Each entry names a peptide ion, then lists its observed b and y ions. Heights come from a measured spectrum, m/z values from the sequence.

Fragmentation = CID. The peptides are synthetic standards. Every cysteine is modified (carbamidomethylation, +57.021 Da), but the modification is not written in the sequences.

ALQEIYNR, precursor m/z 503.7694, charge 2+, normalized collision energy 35
175.119 9 = y1, 185.128 11 = b2, 283.158 1 = y4^2, 289.162 19 = y2, 313.187 17 = b3
411.709 100 = y6^2, 442.230 21 = b4, 452.225 75 = y3, 468.251 5 = y7^2, 555.314 47 = b5
565.309 26 = y4, 694.352 54 = y5, 718.377 12 = b6, 822.410 29 = y6, 832.420 7 = b7

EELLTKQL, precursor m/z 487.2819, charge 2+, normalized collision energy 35
245.155 3 = y4^2, 259.092 7 = b2, 260.160 23 = y2, 357.705 4 = b6^2, 358.239 17 = y6^2
372.177 10 = b3, 388.255 58 = y3, 421.735 100 = b7^2, 422.761 20 = y7^2, 586.308 10 = b5
602.387 22 = y5, 714.403 23 = b6, 715.471 18 = y6, 842.462 18 = b7, 844.514 1 = y7

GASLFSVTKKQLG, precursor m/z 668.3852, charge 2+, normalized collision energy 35
216.098 6 = b3, 317.182 6 = y3, 329.182 9 = b4, 337.713 1 = y6^2, 387.248 16 = y7^2
430.764 8 = y8^2, 445.277 18 = y4, 446.250 5 = b9^2, 476.250 12 = b5, 504.298 26 = y9^2
510.298 10 = b10^2, 560.840 27 = y10^2, 563.282 26 = b6, 573.372 26 = y5, 574.327 62 = b11^2
604.356 38 = y11^2, 630.869 100 = b12^2, 639.874 52 = y12^2, 674.420 16 = y6, 763.398 9 = b8
773.488 28 = y7, 860.520 73 = y8, 891.493 8 = b9, 1007.588 44 = y9, 1019.588 45 = b10
1120.672 1 = y10, 1147.647 3 = b11

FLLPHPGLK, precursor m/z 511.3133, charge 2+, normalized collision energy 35
261.160 57 = b2, 276.169 6 = y5^2, 324.695 5 = y6^2, 374.244 17 = b3, 381.719 33 = b7^2
414.271 13 = y4, 438.261 4 = b8^2, 551.330 3 = y5, 608.355 7 = b5, 648.383 100 = y6
761.467 37 = y7, 762.430 13 = b7, 875.514 2 = b8

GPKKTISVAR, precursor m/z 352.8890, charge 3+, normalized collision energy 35
155.081 4 = b2, 173.116 1 = y3^2, 175.119 3 = y1, 206.139 1 = b4^2, 216.632 3 = y4^2
246.156 20 = y2, 256.663 7 = b5^2, 273.174 5 = y5^2, 283.176 8 = b3, 313.205 35 = b6^2
345.224 40 = y3, 387.745 5 = y7^2, 406.255 3 = b8^2, 411.271 28 = b4, 432.257 100 = y4
451.793 15 = y8^2, 512.319 8 = b5, 545.341 5 = y5, 625.403 4 = b6, 646.388 3 = y6

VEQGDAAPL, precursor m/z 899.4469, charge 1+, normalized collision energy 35
357.177 2 = b3, 414.198 5 = b4, 529.225 4 = b5, 543.277 5 = y6, 600.262 7 = b6
671.299 100 = b7, 768.352 3 = b8

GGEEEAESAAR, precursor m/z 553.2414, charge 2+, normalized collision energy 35
175.119 7 = y1, 244.093 11 = b3, 246.156 24 = y2, 317.193 31 = y3, 373.135 25 = b4
404.225 85 = y4, 431.699 2 = y8^2, 496.220 10 = y9^2, 502.178 40 = b5, 524.731 3 = y10^2
533.268 87 = y5, 573.215 25 = b6, 604.305 100 = y6, 702.258 47 = b7, 733.348 71 = y7
789.290 19 = b8, 860.327 20 = b9, 862.390 38 = y8, 931.364 15 = b10, 991.433 2 = y9

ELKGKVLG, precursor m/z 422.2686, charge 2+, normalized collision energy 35
189.123 12 = y2, 214.629 5 = b4^2, 243.134 5 = b2, 288.192 3 = y3, 301.205 19 = y6^2
328.211 2 = b6^2, 357.747 100 = y7^2, 371.229 6 = b3, 384.753 13 = b7^2, 416.287 9 = y4
473.308 26 = y5, 556.345 5 = b5, 601.403 17 = y6, 655.414 4 = b6, 714.487 2 = y7

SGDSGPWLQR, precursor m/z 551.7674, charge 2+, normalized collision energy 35
175.119 16 = y1, 260.088 22 = b3, 303.178 47 = y2, 347.120 26 = b4, 350.200 13 = y5^2
378.711 13 = y6^2, 404.141 42 = b5, 416.262 39 = y3, 422.227 18 = y7^2, 479.741 24 = y8^2
501.194 12 = b6, 508.251 34 = y9^2, 602.341 20 = y4, 687.273 28 = b7, 699.394 100 = y5
756.415 71 = y6, 800.357 28 = b8, 843.447 37 = y7, 928.416 20 = b9, 958.474 7 = y8

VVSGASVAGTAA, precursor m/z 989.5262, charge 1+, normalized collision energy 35
501.267 3 = b6, 600.335 20 = b7, 671.372 30 = b8, 728.394 17 = b9, 791.389 20 = y10
829.441 40 = b10, 900.479 100 = b11